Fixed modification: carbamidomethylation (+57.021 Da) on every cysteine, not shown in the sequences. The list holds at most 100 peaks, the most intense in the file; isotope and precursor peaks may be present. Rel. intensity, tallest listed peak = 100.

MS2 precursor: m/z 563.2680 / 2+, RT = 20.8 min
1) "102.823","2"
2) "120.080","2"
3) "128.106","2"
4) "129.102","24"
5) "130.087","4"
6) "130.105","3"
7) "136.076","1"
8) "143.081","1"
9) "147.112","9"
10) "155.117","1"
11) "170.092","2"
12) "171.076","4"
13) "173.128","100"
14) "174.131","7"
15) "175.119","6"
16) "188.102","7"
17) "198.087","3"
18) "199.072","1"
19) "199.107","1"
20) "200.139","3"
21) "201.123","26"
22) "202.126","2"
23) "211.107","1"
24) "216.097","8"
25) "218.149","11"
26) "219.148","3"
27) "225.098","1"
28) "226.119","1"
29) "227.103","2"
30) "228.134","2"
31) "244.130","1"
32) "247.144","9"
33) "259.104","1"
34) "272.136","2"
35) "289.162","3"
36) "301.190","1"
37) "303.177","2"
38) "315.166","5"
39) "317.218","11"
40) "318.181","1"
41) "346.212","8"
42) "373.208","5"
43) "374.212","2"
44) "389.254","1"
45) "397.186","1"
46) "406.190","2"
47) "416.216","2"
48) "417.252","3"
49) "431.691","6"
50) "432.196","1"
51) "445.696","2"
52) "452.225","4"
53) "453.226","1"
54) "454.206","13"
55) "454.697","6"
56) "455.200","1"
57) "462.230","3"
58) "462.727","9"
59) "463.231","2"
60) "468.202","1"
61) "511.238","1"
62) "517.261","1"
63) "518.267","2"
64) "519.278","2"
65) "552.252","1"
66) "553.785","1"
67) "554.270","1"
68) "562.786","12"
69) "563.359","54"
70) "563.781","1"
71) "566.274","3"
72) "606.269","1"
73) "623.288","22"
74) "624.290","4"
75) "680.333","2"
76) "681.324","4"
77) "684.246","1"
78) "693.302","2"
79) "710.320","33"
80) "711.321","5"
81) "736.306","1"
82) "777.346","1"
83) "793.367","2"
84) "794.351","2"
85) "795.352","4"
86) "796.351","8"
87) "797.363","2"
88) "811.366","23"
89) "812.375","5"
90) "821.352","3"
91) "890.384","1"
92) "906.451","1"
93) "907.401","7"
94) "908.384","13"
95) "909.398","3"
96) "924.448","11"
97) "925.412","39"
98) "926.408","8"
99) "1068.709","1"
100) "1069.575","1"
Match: SLNTSGNYNR 99%
Elemental formula: C45H72N16O18
Precursor error: +0.4 ppm
Share of listed intensity explained: 58%
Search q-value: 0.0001
Protein: 4-hydroxy-3-methylbut-2-enyl diphosphate reductase (AXG93_4874s1370, A0A176WHG2)
Protein's organism: Marchantia polymorpha
Observed mass: 1124.521 Da
Interpreted peaks:
175.12 y1
289.16 y2
452.23 y3
566.27 y4
623.29 y5
710.32 y6
811.37 y7
406.19 y7^2
925.41 y8
201.12 b2
315.17 b3
416.22 b4
272.14 y2-NH3
606.27 y5-NH3
693.30 y6-NH3
793.37 y7-H2O
397.19 y7-H2O^2
907.40 y8-H2O
908.38 y8-NH3
454.21 y8-H2O^2
454.70 y8-NH3^2
511.24 y9-NH3^2
173.13 a2
188.10 int NT-CO
198.09 int NT-H2O
200.14 int LN-CO
216.10 int NT
228.13 int LN
259.10 int SGN
136.08 Imm-Y
174.13 a2 13C
202.13 b2 13C
453.23 y3 13C
455.20 y8-NH3^2 13C
624.29 y5 13C
711.32 y6 13C
812.38 y7 13C
926.41 y8 13C

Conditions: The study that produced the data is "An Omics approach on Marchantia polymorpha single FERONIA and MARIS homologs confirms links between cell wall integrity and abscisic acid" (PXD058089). This one is from Marchantia polymorpha. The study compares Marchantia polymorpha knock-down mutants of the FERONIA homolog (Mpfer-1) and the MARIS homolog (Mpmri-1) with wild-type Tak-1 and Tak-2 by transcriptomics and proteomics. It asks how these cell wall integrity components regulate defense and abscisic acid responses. Experimental condition: run type: fraction series; material: thallus with rhizoids; pooled conditions: Tak-1, Tak-2, Mpfer-1, Mpmri-1; extract: strong cation exchange fractionation; fraction: SCX fraction 7. enzyme=trypsin. Instrument = Q Exactive Plus; fragmentation = HCD.